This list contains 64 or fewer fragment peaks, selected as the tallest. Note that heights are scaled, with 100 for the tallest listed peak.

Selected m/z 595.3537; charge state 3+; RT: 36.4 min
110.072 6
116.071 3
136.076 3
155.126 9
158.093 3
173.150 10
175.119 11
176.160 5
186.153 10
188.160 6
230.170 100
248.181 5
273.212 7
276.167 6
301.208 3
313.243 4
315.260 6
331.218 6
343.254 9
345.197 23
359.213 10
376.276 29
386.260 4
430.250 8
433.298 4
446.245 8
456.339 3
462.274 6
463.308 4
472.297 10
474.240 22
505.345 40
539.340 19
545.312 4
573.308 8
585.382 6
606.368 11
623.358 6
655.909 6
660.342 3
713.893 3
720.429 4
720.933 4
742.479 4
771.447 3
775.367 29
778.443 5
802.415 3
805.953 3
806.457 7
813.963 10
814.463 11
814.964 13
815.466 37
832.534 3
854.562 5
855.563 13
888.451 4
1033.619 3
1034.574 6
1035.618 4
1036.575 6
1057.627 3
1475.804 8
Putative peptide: [TMT6plex]-DEVSDLK[TMT6plex]YK[TMT6plex]
Estimated confidence: very strong, 99%
Modified residues: a TMT 6/10/11-plex tag on the N-terminus, a TMT 6/10/11-plex tag on K7 and a TMT 6/10/11-plex tag on K9
Formula: C72[13C]12H137N14[15N]3O24
Precursor error: +3.2 ppm
Bonds covered: 8 of 8
Protein's organism: Mus musculus
Fragment annotation: 136.076 (Imm-Y) | 230.170 (cleaved tag) | 345.197 (b1) | 376.276 (y1) | 446.245 (a2) | 474.240 (b2) | 505.345 (y4^2) | 539.340 (y2) | 545.312 (a3) | 573.308 (b3) | 606.368 (y6^2) | 623.358 (b7^2) | 655.909 (y7^2) | 660.342 (b4) | 720.429 (y8^2) | 720.933 (y8^2 13C) | 775.367 (b5) | 888.451 (b6)

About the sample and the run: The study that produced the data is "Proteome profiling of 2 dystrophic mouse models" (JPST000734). Taxonomy: Mus musculus. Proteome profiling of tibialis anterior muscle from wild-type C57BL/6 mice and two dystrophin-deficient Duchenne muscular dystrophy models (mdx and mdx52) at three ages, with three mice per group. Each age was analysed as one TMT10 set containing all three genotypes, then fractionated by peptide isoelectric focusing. Sample conditions: strain: C57BL/6 background; material: tibialis anterior muscle; health: mixed: healthy and Duchenne muscular dystrophy models; time: 16 weeks of age; multiplexed genotypes: wild type, mdx, mdx52 (3 mice each); fraction: IEF fraction 48. Digest: trypsin. The fragmentation method was HCD, and the measurements were made on Q Exactive.